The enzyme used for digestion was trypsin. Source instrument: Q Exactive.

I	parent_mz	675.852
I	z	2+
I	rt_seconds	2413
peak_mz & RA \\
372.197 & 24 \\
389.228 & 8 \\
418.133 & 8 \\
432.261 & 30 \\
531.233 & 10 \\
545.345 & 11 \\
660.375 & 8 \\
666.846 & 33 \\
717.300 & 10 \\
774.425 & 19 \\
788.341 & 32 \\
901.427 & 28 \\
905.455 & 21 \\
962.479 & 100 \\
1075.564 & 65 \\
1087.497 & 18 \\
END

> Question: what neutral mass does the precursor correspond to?
1349.689 Da; that is (m/z − 1.00728) times 2.

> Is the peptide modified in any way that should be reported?
Nope.

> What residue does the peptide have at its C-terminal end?
It is lysine (K).

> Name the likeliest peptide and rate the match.
QFLGMNDLWVK
Reliability: 0.99

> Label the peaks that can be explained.
432.261 y3, 545.345 y4, 660.375 y5, 774.425 y6, 905.455 y7, 962.479 y8, 1075.564 y9, 372.197 b3-17, 788.341 b7-18, 901.427 b8-18, 1087.497 b9-18, 666.846 precursor-18(2+)

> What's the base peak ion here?
The signal at m/z 962.479 is annotated y8: the last 8 residues (GMNDLWVK), charge 1+.

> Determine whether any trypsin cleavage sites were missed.
No site was missed.